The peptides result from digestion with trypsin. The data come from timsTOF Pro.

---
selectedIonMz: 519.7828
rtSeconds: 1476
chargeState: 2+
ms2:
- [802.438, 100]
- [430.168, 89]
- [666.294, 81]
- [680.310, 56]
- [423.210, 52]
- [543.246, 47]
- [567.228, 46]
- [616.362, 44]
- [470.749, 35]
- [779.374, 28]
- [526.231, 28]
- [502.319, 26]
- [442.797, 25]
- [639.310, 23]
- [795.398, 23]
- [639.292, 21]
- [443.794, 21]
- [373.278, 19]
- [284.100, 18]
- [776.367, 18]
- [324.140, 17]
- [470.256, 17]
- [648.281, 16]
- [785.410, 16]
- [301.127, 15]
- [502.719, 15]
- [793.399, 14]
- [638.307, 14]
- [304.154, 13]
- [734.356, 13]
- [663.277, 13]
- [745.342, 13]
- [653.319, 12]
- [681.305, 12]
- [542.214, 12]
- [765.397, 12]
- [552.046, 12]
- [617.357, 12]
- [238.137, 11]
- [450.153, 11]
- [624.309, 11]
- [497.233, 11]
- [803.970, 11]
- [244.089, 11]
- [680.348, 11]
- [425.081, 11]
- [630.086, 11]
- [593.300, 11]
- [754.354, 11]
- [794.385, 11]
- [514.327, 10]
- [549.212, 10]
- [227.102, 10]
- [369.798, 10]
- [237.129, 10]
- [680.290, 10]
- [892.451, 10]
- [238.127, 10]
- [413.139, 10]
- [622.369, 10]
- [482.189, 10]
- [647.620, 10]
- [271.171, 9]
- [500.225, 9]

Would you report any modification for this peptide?
None to report.

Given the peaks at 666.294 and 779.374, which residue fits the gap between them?
That is a gap of 113.080, so it matches leucine or isoleucine (L/I) (residue mass 113.084).

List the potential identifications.
  VHWNELIK 99%

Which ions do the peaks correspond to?
y3 (373.278), b3 (423.210), WNE internal (430.168), y7^2+ (470.256), y4 (502.319), HWNE internal (567.228), y5 (616.362), b5-H2O (648.281), b5 (666.294), b6 (779.374), y6-NH3 (785.410), y6 (802.438)

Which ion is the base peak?
Peak m/z 802.438 -> y6: the last 6 residues (WNELIK), charge 1+.

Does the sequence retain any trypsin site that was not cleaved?
Missed sites: 0.

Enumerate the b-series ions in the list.
b3, b5 and b6.